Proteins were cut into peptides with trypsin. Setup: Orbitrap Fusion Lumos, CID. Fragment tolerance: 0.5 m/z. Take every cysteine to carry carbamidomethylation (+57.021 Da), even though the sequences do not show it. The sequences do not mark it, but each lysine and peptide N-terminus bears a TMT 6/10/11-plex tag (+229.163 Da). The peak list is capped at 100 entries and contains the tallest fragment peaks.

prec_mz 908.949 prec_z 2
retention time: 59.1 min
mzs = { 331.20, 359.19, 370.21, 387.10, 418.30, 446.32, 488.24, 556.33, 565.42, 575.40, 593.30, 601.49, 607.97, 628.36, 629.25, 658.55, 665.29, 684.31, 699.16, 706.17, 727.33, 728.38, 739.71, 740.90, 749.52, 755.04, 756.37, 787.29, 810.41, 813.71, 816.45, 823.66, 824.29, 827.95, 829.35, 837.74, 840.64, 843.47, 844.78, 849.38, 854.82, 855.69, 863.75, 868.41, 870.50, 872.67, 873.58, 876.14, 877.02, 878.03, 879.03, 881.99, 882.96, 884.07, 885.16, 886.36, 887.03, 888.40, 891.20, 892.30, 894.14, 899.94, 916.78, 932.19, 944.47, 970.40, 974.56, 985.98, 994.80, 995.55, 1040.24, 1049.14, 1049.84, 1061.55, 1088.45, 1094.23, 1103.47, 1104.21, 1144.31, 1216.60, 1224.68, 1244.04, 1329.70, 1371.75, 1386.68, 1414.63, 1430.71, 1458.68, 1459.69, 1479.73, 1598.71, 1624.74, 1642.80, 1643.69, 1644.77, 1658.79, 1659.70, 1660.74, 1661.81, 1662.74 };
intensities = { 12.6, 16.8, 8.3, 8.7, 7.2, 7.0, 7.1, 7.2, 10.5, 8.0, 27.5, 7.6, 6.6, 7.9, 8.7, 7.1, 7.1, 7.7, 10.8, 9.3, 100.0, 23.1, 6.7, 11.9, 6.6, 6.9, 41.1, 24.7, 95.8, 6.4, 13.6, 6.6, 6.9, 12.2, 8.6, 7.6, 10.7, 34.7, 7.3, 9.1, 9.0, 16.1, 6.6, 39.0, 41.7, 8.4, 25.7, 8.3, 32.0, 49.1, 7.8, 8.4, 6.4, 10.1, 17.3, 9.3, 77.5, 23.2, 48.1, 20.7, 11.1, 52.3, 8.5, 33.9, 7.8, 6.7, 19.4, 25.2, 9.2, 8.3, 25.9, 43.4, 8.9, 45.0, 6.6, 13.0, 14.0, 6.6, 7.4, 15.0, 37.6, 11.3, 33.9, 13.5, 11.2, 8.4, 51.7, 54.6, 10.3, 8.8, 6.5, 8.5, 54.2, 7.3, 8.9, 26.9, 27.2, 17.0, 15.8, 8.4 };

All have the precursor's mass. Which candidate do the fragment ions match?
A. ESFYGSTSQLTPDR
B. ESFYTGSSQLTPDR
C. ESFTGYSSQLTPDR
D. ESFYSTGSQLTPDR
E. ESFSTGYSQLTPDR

Best fit: D
Count of matched b and y ions: 19 for A, 17 for B, 15 for C, 21 for D and 15 for E.

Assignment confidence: very high, 99%
What each peak is:
a1	331.20
b1	359.19
y3-17	370.21
y3	387.10
a2	418.30
b2	446.32
y4	488.24
a3	565.42
b3-18	575.40
b3	593.30
y5	601.49
b4	756.37
y7	816.45
b5	843.47
y8	873.58
parent-18(2+)	899.94
b6	944.47
y9	974.56
y10	1061.55
b8	1088.45
b9	1216.60
y11	1224.68
b10	1329.70
y12	1371.75
b11	1430.71
y13	1458.68
y13 13C	1459.69
b13-18	1624.74
b13	1642.80
b13 13C	1643.69